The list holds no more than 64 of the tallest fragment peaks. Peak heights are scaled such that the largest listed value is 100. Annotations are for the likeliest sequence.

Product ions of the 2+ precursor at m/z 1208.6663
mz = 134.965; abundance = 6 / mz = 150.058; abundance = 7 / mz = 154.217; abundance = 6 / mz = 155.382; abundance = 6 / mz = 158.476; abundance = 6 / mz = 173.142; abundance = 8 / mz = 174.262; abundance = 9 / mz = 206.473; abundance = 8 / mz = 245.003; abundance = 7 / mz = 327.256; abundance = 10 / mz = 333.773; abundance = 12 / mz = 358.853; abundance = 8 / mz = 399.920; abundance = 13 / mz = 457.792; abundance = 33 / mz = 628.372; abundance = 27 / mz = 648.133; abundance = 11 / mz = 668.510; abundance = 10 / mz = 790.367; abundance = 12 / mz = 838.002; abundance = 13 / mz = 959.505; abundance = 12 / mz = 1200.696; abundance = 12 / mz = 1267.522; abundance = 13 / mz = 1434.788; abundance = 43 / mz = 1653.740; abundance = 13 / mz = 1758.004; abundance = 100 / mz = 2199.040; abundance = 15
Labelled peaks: {"y6": 628.372, "y12": 1200.696, "y14 +FS": 1434.788, "y17 +PII": 1758.004}
First choice: VNSAGVMPIIFSTSSLALPATLAR
ID confidence: uncertain
Lower-ranked matches: n/a
Precursor neutral mass: 2415.318 Da

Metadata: The material is from Arabidopsis thaliana. Sample conditions: strain: Col-0; extract: anti-YFP co-immunoprecipitate. Protease: trypsin. Which instrument? Q Exactive. These are deconvoluted peaks, so an ion of higher charge, the precursor included, can appear at its 1+ m/z.